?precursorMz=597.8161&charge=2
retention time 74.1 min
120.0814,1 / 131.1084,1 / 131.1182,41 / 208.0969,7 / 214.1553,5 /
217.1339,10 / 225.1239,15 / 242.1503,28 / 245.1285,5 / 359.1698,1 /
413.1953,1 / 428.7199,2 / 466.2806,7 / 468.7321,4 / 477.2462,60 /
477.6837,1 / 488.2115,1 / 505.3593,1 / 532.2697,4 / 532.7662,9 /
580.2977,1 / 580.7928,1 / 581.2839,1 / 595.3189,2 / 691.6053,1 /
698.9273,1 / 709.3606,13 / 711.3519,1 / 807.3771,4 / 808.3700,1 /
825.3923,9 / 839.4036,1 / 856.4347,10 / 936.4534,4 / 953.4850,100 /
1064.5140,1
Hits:
1. LQPFNEYRK - 0.99
Modifications: none
Molecular formula: C55H83N15O15
Explained intensity: 81%
Source protein: Prostaglandin G/H synthase 1 (PTGS1, P23219)
Protein positions: 459-467
Interpreted peaks: 953.49 = y7+; 477.25 = y7++; 242.15 = b2+; 225.12 = b2-NH3+; 709.36 = y5+; 856.43 = y6+; 217.13 = int(PF-CO); 532.77 = y8-NH3++; 466.28 = y3+; 245.13 = int(PF); 214.16 = a2+; 936.45 = y7-NH3+; 532.27 = y8-H2O++; 468.73 = y7-NH3++; 807.38 = int(PFNEYR); 428.72 = y6++; 595.32 = y4+; 359.17 = int(PFN); 488.21 = int(PFNE); 711.35 = b6-H2O+; 120.08 = imm(F); 839.40 = y6-NH3+; 1064.51 = y8-NH3+

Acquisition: Sample source (organism): Homo sapiens. Experimental condition: material: cells; extract: HLA class I bound peptides (immunoprecipitation); fraction: SCX fraction 3. Peptides were fragmented with HCD.